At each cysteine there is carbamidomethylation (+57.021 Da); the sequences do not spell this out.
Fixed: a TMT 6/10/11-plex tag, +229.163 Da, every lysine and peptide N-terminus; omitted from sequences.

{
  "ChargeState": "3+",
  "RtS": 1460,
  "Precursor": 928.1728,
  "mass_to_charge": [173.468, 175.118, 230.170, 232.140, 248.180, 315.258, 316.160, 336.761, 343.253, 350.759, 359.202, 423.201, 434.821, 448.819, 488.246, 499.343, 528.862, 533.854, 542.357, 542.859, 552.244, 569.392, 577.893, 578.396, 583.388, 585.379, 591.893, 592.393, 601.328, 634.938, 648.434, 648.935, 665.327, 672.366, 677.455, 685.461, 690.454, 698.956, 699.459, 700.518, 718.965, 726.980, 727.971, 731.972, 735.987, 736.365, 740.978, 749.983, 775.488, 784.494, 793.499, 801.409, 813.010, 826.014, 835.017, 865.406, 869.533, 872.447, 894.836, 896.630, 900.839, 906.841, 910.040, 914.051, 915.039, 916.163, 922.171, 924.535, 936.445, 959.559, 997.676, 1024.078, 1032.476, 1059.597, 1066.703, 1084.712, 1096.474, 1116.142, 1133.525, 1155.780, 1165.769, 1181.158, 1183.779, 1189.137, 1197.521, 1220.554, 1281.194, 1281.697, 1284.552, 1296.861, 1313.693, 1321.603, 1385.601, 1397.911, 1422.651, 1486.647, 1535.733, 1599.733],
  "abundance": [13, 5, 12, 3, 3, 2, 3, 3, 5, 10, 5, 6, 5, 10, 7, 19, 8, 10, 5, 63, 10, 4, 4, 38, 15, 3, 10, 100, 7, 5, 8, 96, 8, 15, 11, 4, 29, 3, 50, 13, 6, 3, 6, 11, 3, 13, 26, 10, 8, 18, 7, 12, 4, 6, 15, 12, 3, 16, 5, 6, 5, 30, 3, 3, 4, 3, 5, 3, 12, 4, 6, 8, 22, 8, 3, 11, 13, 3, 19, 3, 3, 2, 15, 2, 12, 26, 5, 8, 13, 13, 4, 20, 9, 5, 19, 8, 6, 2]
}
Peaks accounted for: y1 175.118 | y3 423.201 | y4 552.244 | y5 665.327 | y6 736.365 | y7 865.406 | y8 936.445 | y9 1096.474 | y10 1197.521 | y11 1284.552 | y12 1385.601 | y13 1486.647 | y14 1599.733 | b1 343.253 | b2++ 350.759 | b4 896.630 | b4++ 448.819 | b5 997.676 | b5++ 499.343 | b6 1084.712 | b6++ 542.859 | b7 1183.779 | b7++ 592.393 | b8 1296.861 | b8++ 648.935 | b9 1397.911 | b9++ 699.459 | b10++ 749.983 | b11++ 793.499 | b14++ 959.559 | b15++ 1024.078 | b16++ 1059.597 | b17++ 1116.142 | y3-CH4SO 359.202 | y4-CH4SO 488.246 | y5-CH4SO 601.328 | y6-CH4SO 672.366 | y7-CH4SO 801.409 | y8-CH4SO 872.447 | y9-CH4SO 1032.476 | y10-CH4SO 1133.525 | y11-CH4SO 1220.554 | y12-CH4SO 1321.603 | y13-CH4SO 1422.651 | y14-CH4SO 1535.733 | b6-H2O 1066.703 | b6-H2O++ 533.854 | b7-H2O 1165.769 | b7-H2O++ 583.388 | b9-H2O++ 690.454 | b10-H2O++ 740.978 | b11-H2O++ 784.494 | b12-H2O++ 835.017 | b13-H2O++ 915.039 | a1 315.258 | a7 1155.780 | precursor-CH4SO+++ 906.841 | precursor-H2O+++ 922.171 | tag ion 230.170
Call: LKPVTSVLTTSTCAEAIETM[+15.9949]R, 0.99
Modifications: oxidation on M20
Molecular formula: C113[13C]8H210N28[15N]2O39S2
Error: -2.0 ppm
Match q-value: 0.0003
Protein match: Cystathionine beta-synthase (CTHT_0022050, G0S402)

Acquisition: Biological source: Thermochaetoides thermophila. Conditions of this sample: strain: CGMCC 3.17990; material: mycelium; medium: CCM medium; time: 3 days growth; temperature: 30, 50 and 55 °C mixed in one TMT set; fraction: 1. Peptides were produced with trypsin as the protease. MS/MS on Q Exactive Plus, fragmentation by HCD.